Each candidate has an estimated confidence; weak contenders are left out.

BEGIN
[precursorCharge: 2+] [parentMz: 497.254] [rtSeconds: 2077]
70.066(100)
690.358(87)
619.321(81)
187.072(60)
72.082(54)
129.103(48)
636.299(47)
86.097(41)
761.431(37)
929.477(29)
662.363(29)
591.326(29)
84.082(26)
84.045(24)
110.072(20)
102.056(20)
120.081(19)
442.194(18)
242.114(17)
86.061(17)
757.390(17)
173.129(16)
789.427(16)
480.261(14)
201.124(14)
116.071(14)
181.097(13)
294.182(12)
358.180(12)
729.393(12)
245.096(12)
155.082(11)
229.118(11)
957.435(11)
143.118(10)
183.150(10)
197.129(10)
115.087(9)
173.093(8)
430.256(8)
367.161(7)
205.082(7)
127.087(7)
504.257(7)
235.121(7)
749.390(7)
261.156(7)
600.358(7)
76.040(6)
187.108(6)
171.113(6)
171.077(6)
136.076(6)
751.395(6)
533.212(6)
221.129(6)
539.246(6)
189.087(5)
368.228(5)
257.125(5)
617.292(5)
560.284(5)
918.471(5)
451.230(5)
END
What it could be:
* [-17.0265]-QLKEHAVEG | 90%
Modifications: cyclisation to pyroglutamate on the N-terminus; Calculated mass: 992.4927 Da; Matched intensity: 47%; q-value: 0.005; Protein match: Alpha-2-HS-glycoprotein (AHSG, P02765); Location: 104-112; Organism: Homo sapiens; Residues the ladder does not order: Q1-H5
Matched peaks: b6 at 690.358; b5 at 619.321; y2-H2O at 187.072; V immonium at 72.082; L/I immonium at 86.097; a7 at 761.431; a6 at 662.363; a5 at 591.326; K-NH3 immonium at 84.082; a1 at 84.045; H immonium at 110.072; E immonium at 102.056; b7 at 789.427; a2 at 197.129; y2 at 205.082; y1 at 76.040; b8 at 918.471; b8-NH3++ at 451.230

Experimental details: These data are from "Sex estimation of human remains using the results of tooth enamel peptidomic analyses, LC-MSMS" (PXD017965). The sample comes from Homo sapiens. Experimental condition: material: tooth enamel (archaeological remains). Digestion protocol: none (no protease). Mass spectrometer used: Q Exactive.